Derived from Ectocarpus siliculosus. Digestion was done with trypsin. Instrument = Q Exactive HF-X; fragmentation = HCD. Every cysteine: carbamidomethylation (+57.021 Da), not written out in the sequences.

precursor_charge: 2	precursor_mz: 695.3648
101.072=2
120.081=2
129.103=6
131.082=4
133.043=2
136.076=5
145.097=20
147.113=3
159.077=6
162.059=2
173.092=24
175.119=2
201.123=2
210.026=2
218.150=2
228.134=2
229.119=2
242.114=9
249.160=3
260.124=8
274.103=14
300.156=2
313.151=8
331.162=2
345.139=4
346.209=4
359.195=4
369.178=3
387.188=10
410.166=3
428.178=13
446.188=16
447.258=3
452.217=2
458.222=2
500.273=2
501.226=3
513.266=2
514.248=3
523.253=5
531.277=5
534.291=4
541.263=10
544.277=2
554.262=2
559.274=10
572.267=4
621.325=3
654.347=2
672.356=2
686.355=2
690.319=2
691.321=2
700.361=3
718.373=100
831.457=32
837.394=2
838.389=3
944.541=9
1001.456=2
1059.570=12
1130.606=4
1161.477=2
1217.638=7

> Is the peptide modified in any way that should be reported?
Yes, the peptide is modified: deamidation on N5.

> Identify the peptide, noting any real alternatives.
TASAN(deam)IIPSSTGAAK, 0.99

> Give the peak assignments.
| m/z | ion |
|---|---|
| 147.11 | y1 |
| 218.15 | y2 |
| 346.21 | y4 |
| 447.26 | y5 |
| 534.29 | y6 |
| 621.33 | y7 |
| 718.37 | y8 |
| 831.46 | y9 |
| 944.54 | y10 |
| 1059.57 | y11 |
| 1130.61 | y12 |
| 1217.64 | y13 |
| 173.09 | b2 |
| 260.12 | b3 |
| 331.16 | b4 |
| 446.19 | b5 |
| 559.27 | b6 |
| 672.36 | b7 |
| 129.10 | y1-H2O |
| 201.12 | y2-NH3 |
| 700.36 | y8-H2O |
| 242.11 | b3-H2O |
| 313.15 | b4-H2O |
| 428.18 | b5-H2O |
| 541.26 | b6-H2O |
| 654.35 | b7-H2O |
| 145.10 | a2 |
| 531.28 | a6 |
| 686.36 | precursor-H2O 2+ |
| 131.08 | int(AS-CO) |
| 159.08 | int(AS) |
| 229.12 | int(N(deam)I) |
| 274.10 | int(SAN(deam)) |
| 300.16 | int(AN(deam)I) |
| 345.14 | int(ASAN(deam)) |
| 387.19 | int(SAN(deam)I) |